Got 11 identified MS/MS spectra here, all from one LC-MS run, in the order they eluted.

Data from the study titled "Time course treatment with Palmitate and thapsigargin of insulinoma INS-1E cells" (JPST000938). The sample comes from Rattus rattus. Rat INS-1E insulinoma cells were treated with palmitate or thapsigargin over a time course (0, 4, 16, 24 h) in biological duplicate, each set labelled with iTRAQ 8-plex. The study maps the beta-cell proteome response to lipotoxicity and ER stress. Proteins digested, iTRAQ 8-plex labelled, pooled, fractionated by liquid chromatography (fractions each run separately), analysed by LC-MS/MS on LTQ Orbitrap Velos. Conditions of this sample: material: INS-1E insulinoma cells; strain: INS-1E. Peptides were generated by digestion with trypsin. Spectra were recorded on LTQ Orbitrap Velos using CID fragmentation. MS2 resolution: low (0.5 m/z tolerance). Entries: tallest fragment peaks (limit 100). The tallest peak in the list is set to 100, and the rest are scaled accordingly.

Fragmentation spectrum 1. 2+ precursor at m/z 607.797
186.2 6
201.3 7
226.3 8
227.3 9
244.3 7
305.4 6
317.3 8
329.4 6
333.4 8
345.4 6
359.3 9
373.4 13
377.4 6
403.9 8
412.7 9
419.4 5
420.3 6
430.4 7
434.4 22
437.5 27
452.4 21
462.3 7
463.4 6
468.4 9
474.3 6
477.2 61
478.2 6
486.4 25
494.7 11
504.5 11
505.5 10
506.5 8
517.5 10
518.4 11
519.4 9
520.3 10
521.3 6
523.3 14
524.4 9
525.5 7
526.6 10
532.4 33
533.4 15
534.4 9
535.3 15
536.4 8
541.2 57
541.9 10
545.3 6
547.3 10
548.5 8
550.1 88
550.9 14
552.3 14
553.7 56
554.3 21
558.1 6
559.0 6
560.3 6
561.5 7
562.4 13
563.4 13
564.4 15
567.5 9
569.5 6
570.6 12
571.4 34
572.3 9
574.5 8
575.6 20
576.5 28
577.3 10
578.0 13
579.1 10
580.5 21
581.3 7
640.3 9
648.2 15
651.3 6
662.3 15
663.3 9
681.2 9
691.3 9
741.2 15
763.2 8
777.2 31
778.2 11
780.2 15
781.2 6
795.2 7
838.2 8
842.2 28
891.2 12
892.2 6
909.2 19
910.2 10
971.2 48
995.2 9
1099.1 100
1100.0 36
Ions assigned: 244.3 y2 +QP | 474.3 y4 +TE | 662.3 y6 +ST | 763.2 y7 +T | 452.4 b1 +(itraq8)-M(ox) | 640.3 b3 +TS | 741.2 b4 +T | 535.3 b2-H2O
Proposed peptides:
- (itraq8)-M(ox)TSTTEQP: secure, 99%
Molecular formula: C42[13C]7H83N12[15N]O20S
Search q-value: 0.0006
Protein: Neurabin-1 (Ppp1r9a, O35867)
Precursor neutral mass: 1213.579 Da

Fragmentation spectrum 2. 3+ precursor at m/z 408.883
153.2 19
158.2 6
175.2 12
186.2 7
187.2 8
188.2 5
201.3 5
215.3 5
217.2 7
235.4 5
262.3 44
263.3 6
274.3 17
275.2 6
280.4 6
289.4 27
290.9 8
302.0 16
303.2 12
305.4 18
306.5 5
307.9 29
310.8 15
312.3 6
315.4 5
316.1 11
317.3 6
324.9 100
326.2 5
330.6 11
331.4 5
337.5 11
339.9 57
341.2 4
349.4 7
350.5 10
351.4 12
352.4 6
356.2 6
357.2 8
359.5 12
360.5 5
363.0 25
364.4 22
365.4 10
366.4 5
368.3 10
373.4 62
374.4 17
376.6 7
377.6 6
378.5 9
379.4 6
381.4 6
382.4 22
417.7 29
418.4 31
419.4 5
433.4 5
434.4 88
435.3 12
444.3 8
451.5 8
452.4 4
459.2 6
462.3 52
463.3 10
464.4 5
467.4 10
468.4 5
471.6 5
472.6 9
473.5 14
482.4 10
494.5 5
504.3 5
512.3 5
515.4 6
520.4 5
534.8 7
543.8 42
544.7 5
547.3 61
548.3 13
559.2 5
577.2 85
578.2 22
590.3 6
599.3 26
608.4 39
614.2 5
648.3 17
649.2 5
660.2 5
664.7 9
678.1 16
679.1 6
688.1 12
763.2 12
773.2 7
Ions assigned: 175.2 y1 +R | 262.3 y2 +S | 462.3 y4 +AE | 577.2 y5 +D | 289.4 y5++ | 339.9 y6++ +T | 434.4 b1 +(itraq8)-E | 547.3 b2 +L | 648.3 b3 +T | 382.4 b4++ +D | 417.7 b5++ +A | 482.4 b6++ +E | 373.4 b4-H2O++ | 435.3 b1 M+1 | 463.3 y4 M+1 | 548.3 b2 M+1 | 578.2 y5 M+1 | 649.2 b3 M+1
Proposed peptides:
- (itraq8)-ELTDAESR: secure, 99%
Molecular formula: C43[13C]7H85N14[15N]O20
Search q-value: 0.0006
Protein: Transcription factor EB (Tfeb, A0A8I6ATP3)
Precursor neutral mass: 1223.627 Da

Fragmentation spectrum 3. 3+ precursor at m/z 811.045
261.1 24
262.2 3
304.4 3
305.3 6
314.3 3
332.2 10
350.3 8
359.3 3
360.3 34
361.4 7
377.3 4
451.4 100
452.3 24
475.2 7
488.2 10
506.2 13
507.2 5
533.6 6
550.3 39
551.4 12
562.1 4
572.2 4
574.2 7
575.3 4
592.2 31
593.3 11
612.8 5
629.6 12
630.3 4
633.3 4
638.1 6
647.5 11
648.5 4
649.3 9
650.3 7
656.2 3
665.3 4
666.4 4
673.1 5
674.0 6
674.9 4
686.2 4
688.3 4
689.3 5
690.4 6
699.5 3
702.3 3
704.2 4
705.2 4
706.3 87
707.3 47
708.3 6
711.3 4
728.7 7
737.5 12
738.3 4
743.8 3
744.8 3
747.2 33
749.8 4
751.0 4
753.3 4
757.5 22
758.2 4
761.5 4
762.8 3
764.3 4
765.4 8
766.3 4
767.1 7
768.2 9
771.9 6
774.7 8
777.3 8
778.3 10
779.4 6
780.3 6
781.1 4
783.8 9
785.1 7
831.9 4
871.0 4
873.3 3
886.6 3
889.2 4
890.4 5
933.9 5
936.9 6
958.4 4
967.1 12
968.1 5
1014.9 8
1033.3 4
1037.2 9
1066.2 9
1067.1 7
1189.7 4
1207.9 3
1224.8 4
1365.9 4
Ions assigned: 889.2 y8 | 1033.3 y10 +GS | 768.2 y16++ | 967.1 b6 | 1066.2 b7 +V | 1037.2 b18++ | 488.2 y4 or y9++ | 647.5 b10-H2O++ or b10-NH3++ | 968.1 b6 M+1 | 1067.1 b7 M+1
Proposed peptides:
- (itraq8)-EVM(ox)ESAVGTSSGSGQSEESPR: probable, 90%
Molecular formula: C89[13C]7H159N28[15N]O42S
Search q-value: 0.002
Precursor neutral mass: 2430.113 Da

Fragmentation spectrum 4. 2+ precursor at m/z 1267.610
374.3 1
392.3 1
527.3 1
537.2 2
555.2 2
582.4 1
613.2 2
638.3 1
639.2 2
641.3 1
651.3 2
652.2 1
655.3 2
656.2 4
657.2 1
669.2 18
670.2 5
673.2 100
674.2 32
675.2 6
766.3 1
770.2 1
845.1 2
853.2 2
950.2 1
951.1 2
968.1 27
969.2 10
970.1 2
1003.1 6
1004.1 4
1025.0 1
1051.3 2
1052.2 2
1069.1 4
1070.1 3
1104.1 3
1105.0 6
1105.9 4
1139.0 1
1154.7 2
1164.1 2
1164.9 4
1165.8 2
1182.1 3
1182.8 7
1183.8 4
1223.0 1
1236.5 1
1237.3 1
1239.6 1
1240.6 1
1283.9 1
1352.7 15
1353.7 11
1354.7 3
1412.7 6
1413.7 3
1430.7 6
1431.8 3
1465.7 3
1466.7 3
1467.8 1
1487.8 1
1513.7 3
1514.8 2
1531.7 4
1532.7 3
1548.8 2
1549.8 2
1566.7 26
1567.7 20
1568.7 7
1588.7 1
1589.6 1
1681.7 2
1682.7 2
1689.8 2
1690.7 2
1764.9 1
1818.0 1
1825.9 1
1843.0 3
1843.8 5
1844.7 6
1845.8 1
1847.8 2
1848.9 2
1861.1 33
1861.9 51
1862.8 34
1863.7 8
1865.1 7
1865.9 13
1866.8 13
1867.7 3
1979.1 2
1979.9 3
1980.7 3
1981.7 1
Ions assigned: 673.2 y5 | 1352.7 y12 | 1465.7 y13 +I | 1566.7 y14 +T | 1865.9 y17 +PSD | 1979.9 y18 +N | 555.2 b2 +(itraq8)-SY | 669.2 b3 +N | 968.1 b6 +PSD | 1182.8 b8 +TI | 1430.7 b10 +TF | 1531.7 b11 +T | 1689.8 b13 +GT | 1861.9 b15 +GD | 656.2 y5-NH3 | 537.2 b2-H2O | 651.3 b3-H2O | 1412.7 b10-H2O | 1513.7 b11-H2O | 1843.8 b15-H2O | 657.2 y5-NH3 M+1 | 670.2 b3 M+1 | 674.2 y5 M+1 | 969.2 b6 M+1 | 1183.8 b8 M+1 | 1353.7 y12 M+1 | 1431.8 b10 M+1 | 1466.7 y13 M+1 | 1532.7 b11 M+1 | 1567.7 y14 M+1 | 1690.7 b13 M+1 | 1862.8 b15 M+1 | 1866.8 y17 M+1 | 1980.7 y18 M+1
Proposed peptides:
- (itraq8)-SYNPSDTITFTGTGDPQLC(cam)R: secure, 99%
Molecular formula: C101[13C]7H168N29[15N]O38S
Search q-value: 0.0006
Protein: Ectonucleoside triphosphate diphosphohydrolase 3 (Entpd3, A0A0G2K5S7)
Precursor neutral mass: 2533.205 Da

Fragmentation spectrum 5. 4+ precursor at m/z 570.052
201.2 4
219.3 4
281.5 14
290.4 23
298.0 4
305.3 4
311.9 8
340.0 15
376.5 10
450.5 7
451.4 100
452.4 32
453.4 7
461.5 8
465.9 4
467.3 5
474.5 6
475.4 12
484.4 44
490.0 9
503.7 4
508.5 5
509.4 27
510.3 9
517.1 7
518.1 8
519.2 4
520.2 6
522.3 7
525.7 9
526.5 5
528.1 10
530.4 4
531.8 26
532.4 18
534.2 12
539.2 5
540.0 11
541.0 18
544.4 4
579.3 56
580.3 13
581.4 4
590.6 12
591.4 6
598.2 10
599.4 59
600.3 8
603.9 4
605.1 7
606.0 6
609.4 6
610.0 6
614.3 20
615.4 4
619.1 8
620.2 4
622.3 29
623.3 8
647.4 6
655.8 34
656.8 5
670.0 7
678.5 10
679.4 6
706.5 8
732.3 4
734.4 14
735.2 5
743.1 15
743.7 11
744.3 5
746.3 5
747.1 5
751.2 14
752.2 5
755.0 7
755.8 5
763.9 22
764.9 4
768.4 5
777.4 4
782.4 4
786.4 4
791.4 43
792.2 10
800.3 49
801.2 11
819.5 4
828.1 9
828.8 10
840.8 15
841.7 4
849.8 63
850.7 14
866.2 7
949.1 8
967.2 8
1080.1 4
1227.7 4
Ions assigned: 451.4 y1 +K(itraq8) | 579.3 y2 +Q | 290.4 y2++ | 678.5 y3 +V | 340.0 y3++ | 525.7 y6++ +EEN | 599.4 y7++ +M(ox) | 655.8 y8++ +L | 706.5 y9++ +T | 763.9 y10++ +D | 828.8 y11++ +E | 509.4 b2 +(itraq8)-FG | 622.3 b3 +I | 311.9 b3++ | 751.2 b4 +E | 484.4 b6++ +DT | 541.0 b7++ +L | 1227.7 b8 +M(ox) | 614.3 b8++ | 743.7 b10++ +EE | 800.3 b11++ +N | 849.8 b12++ +V | 531.8 b7-H2O++ | 791.4 b11-H2O++ | 734.4 b10-H2O++ or b4-NH3 | 452.4 y1 M+1 | 510.3 b2 M+1 | 580.3 y2 M+1 | 623.3 b3 M+1 | 752.2 b4 M+1
Proposed peptides:
- (itraq8)-FGIEDTLM(ox)EENVQK(itraq8): secure, 99%
Molecular formula: C85[13C]14H161N23[15N]2O33S
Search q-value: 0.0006
Protein: Secretagogin (Scgn, Q6R556)
Precursor neutral mass: 2276.179 Da

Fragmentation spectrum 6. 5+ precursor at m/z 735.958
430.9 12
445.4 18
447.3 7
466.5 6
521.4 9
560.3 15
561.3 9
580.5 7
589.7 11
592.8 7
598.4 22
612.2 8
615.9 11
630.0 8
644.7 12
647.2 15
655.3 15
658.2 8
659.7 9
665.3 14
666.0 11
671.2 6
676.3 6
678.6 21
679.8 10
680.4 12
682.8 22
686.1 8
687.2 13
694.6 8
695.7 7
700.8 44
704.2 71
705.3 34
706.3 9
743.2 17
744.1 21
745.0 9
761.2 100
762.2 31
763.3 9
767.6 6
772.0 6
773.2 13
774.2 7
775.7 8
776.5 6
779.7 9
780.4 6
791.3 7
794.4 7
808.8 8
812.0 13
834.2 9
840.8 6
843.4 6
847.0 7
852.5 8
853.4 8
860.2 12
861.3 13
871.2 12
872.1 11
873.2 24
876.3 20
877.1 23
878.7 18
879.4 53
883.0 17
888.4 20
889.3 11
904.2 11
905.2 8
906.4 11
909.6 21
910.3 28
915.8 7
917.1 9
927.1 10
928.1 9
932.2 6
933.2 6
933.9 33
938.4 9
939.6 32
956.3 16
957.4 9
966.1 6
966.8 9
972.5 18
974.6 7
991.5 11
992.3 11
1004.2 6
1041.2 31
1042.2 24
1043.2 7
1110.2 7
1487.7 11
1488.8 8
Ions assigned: 560.3 y5 | 647.2 y6 +S | 704.2 y7 +G | 761.2 y8 +G | 860.2 y9 +V | 883.0 y19++ | 879.4 y27+++ | 612.2 b2 +(itraq8)-C(cam)F | 1487.7 b10 | 1110.2 b17++ | 686.1 y7-H2O | 687.2 y7-NH3 | 743.2 y8-H2O | 794.4 b4-H2O | 671.2 a3 | 1041.2 b6 or b16++ | 705.3 y7 M+1 | 762.2 y8 M+1 | 1488.8 b10 M+1
Proposed peptides:
- (itraq8)-C(cam)FSIDNPGYEPEVVAVHPGGDTVAVGGSDGNVR: secure, 99%
Molecular formula: C151[13C]7H243N44[15N]O54S
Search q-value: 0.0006
Protein: WD repeat-containing protein 1 (Wdr1, Q5RKI0)
Precursor neutral mass: 3674.754 Da

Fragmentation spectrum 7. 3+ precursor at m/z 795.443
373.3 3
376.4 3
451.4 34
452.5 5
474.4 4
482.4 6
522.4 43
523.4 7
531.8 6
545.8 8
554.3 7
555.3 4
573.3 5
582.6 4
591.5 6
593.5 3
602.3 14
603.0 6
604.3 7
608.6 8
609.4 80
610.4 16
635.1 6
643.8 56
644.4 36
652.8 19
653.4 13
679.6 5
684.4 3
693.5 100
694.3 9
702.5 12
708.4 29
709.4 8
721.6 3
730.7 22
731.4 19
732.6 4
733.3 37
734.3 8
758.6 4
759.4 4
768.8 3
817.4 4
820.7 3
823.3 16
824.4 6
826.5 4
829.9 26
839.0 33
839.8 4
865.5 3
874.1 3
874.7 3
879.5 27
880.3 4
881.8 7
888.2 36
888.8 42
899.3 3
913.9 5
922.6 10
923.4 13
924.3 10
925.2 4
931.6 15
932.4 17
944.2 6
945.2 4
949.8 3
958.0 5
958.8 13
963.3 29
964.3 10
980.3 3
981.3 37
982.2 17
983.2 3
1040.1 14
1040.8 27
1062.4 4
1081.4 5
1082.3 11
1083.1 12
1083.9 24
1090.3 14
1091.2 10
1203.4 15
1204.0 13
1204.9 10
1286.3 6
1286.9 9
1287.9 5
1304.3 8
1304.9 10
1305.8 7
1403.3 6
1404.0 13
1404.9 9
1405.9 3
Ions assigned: 451.4 y1 +K(itraq8) | 522.4 y2 +A | 609.4 y3 +S | 708.4 y4 +V | 823.3 y5 +D | 981.3 y7 +GT | 826.5 y13++ | 604.3 b3 +(itraq8)-ALD | 733.3 b4 +E | 602.3 b8++ | 652.8 b9++ +T | 702.5 b10++ +V | 730.7 b11++ +G | 839.0 b13++ +TD | 888.8 b14++ +V | 932.4 b15++ +S | 643.8 b9-H2O++ | 693.5 b10-H2O++ | 829.9 b13-H2O++ | 879.5 b14-H2O++ | 452.5 y1 M+1 | 523.4 y2 M+1 | 610.4 y3 M+1 | 709.4 y4 M+1 | 734.3 b4 M+1 | 824.4 y5 M+1 | 982.2 y7 M+1
Proposed peptides:
- (itraq8)-ALDEPPYLTVGTDVSAK(itraq8): secure, 99%
Molecular formula: C93[13C]14H174N24[15N]2O34
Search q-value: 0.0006
Protein: AT-rich interactive domain-containing protein 4B (Arid4b, Q9JKB5)
Precursor neutral mass: 2383.307 Da

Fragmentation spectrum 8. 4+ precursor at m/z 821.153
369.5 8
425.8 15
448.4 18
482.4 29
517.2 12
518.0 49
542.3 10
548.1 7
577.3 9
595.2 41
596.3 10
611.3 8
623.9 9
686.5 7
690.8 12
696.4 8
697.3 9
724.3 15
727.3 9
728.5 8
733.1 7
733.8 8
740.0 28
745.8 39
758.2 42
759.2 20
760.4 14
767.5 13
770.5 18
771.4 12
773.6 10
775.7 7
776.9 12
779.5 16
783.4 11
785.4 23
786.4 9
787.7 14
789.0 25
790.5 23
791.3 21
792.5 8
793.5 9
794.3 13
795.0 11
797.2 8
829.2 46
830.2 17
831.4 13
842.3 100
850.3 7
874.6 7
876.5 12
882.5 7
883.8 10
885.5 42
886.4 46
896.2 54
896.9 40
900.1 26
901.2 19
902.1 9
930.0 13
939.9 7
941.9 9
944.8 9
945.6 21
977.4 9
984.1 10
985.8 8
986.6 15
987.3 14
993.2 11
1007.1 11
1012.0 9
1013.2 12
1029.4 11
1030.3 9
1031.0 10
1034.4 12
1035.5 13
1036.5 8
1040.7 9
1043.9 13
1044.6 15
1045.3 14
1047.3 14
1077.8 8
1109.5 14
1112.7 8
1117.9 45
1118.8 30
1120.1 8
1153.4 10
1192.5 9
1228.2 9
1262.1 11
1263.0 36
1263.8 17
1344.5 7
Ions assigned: 595.2 y5 | 758.2 y6 +Y | 829.2 y7 +A | 900.1 y8 +A | 1047.3 y9 +F | 944.8 y16++ | 850.3 b2 +(itraq8)-K(itraq8)L | 425.8 b2++ | 482.4 b3++ +L | 1034.4 b4 +A | 518.0 b4++ | 623.9 b6++ +PD | 697.3 b7++ +M(ox) | 886.4 b10++ +FTE | 1044.6 b13++ +SDD | 1117.9 b14++ +M(ox) | 1263.0 b17++ +FAA | 1344.5 b18++ +Y | 882.5 y8-H2O | 596.3 y5 M+1 | 759.2 y6 M+1 | 830.2 y7 M+1 | 901.2 y8 M+1
Proposed peptides:
- (itraq8)-K(itraq8)LLAPDM(ox)FTESDDM(ox)FAAYFDSAR: secure, 99%
Molecular formula: C132[13C]14H221N33[15N]2O46S2
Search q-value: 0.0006
Precursor neutral mass: 3280.583 Da

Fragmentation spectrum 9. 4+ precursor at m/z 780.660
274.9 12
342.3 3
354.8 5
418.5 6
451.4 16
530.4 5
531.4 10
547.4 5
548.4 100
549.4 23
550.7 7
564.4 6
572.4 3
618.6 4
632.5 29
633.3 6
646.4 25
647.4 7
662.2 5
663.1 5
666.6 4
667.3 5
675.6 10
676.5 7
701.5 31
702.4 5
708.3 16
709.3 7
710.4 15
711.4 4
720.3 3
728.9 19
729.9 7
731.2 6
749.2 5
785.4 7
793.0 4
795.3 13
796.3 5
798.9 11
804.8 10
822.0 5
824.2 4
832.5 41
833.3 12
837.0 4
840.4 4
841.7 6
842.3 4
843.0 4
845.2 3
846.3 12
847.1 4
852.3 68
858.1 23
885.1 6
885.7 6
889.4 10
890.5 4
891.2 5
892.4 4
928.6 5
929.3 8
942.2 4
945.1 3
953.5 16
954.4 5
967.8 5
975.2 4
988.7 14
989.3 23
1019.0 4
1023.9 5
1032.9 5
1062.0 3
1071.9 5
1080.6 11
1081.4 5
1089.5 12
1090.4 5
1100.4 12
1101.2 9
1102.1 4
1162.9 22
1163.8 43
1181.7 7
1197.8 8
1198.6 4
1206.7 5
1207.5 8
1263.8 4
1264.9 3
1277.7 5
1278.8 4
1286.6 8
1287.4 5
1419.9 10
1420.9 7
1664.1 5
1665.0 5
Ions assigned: 451.4 y1 +K(itraq8) | 548.4 y2 +P | 274.9 y2++ | 708.3 y3 +C(cam) | 795.3 y4 +S | 728.9 y10++ | 785.4 y11++ +I | 531.4 b2 +(itraq8)-LI | 646.4 b3 +D | 1100.4 b7 | 632.5 b8++ +Y | 832.5 b12++ | 889.4 b13++ +N | 953.5 b14++ +Q | 989.3 b15++ +A | 1089.5 b17++ +SN | 1162.9 b18++ +F | 1206.7 b19++ +S | 1080.6 b17-H2O++ | 1197.8 b19-H2O++ | 549.4 y2 M+1 | 647.4 b3 M+1 | 709.3 y3 M+1 | 796.3 y4 M+1 | 1101.2 b7 M+1
Proposed peptides:
- (itraq8)-LIDLPEDYSSLINQASNFSC(cam)PK(itraq8): secure, 99%
Molecular formula: C124[13C]14H219N33[15N]2O44S
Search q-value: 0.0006
Precursor neutral mass: 3118.611 Da

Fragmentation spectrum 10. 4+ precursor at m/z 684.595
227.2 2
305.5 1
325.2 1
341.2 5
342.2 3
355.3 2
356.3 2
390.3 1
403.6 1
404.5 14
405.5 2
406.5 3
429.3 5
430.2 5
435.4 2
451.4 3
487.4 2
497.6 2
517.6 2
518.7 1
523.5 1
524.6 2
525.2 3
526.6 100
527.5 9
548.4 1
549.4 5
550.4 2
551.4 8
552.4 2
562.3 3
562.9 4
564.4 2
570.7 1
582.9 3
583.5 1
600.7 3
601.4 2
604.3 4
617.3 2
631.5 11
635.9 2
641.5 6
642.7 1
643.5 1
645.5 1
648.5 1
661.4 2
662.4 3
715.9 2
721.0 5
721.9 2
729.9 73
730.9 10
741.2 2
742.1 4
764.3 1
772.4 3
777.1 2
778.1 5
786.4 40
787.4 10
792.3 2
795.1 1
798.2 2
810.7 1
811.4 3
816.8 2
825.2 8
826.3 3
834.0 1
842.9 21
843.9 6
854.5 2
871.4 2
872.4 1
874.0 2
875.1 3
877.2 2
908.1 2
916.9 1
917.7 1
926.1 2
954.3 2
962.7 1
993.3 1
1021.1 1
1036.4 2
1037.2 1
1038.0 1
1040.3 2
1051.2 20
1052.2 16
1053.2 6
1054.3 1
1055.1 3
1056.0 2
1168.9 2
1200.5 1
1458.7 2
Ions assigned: 549.4 y4 | 662.4 y5 +L | 526.6 y8++ +PEY | 582.9 y9++ +I | 404.5 b1 +(itraq8)-V | 551.4 b2 +F | 811.4 b4 +IM(ox) | 729.9 b9++ | 786.4 b10++ +L | 842.9 b11++ +I | 721.0 b9-H2O++ | 405.5 b1 M+1 | 550.4 y4 M+1 | 552.4 b2 M+1
Proposed peptides:
- (itraq8)-VFIM(ox)DNC(cam)EELIPEYLNFIR: secure, 99%
Molecular formula: C117[13C]7H191N28[15N]O36S2
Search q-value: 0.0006
Precursor neutral mass: 2734.351 Da

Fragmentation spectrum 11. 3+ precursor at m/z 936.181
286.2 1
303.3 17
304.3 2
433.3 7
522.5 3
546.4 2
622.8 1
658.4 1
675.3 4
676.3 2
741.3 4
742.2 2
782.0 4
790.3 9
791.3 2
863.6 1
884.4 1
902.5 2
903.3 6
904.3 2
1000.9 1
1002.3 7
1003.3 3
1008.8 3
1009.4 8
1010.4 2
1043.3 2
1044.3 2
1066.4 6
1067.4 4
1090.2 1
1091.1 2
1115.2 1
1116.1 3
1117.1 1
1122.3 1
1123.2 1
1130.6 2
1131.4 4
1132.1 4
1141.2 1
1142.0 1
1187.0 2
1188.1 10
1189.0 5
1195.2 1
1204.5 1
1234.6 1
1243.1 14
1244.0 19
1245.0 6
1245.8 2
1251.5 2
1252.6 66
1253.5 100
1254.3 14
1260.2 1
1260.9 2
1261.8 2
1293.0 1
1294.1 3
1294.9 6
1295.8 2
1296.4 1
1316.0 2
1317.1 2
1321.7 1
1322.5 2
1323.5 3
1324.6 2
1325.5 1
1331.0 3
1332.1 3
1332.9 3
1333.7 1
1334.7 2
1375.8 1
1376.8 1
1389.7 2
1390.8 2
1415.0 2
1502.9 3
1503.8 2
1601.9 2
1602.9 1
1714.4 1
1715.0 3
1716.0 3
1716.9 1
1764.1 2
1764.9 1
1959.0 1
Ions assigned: 303.3 y2 +QR | 522.5 y9++ | 782.0 y14++ | 1009.4 y18++ | 1131.4 y20++ +ED | 1188.1 y21++ +L | 433.3 b1 +(itraq8)-Q | 546.4 b2 +L | 790.3 b4 +ED | 1252.6 b20++ | 1244.0 b20-H2O++ or b20-NH3++ | 791.3 b4 M+1
Proposed peptides:
- (itraq8)-QLEDLVIEAVYADVLRGSLDQR: secure, 99%
Molecular formula: C116[13C]7H204N33[15N]O40
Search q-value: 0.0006
Protein: COP9 signalosome subunit 7A (Cops7a, G3V8Z9)
Precursor neutral mass: 2805.521 Da